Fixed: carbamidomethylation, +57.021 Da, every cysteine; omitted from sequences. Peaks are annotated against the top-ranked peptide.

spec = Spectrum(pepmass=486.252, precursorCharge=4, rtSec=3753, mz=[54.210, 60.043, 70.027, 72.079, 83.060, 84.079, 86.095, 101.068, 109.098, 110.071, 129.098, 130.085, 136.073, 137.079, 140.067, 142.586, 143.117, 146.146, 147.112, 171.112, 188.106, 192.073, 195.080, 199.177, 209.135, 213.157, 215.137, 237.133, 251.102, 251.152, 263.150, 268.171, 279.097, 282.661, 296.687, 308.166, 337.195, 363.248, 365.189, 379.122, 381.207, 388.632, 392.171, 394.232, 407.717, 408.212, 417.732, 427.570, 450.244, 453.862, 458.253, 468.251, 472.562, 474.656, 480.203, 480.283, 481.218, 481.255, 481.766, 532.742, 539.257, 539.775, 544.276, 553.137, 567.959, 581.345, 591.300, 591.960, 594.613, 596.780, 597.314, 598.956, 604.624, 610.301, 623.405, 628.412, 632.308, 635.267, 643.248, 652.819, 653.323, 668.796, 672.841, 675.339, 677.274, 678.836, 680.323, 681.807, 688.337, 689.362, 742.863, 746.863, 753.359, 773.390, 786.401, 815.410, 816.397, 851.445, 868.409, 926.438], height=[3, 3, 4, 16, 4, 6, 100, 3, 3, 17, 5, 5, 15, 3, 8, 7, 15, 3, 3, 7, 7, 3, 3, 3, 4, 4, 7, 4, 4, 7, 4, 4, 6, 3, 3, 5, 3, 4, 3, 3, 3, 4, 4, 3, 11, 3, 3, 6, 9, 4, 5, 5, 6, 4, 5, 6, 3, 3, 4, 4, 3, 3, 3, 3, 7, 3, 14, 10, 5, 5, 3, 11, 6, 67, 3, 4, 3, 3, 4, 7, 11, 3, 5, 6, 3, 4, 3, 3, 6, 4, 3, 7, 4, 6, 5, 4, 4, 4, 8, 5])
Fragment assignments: imm. S = 60.043, imm. V = 72.079, imm. K-NH3 = 84.079, imm. L/I = 86.095, imm. H = 110.071, y1-NH3 = 130.085, imm. Y = 136.073, a2 = 143.117, y1 = 147.112, b2 = 171.112, GLGH internal = 365.189, y3 = 381.207, b5 = 450.244, y4 = 468.251, y17(3+) = 591.300, y18(3+) = 610.301, b13(2+) = 652.819, y13-NH3(2+) = 681.807, b14(2+) = 688.337, y14(2+) = 746.863, y15(2+) = 815.410, y8 = 868.409
Possible identities:
- LGAAHLGLGHFDDAVSAYK 99%
Modifications: none; Elemental formula: C88H132N24O26; Calculated mass: 1940.9745 Da; Matched intensity: 48%; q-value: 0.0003; Neutral mass: 1940.979 Da

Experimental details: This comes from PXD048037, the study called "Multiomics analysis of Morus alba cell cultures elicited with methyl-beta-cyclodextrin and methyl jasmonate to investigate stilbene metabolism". Organism of origin: Morus alba. Protease for the digest: trypsin. Instrument and fragmentation method: 6550 iFunnel Q-TOF LC/MS, CID.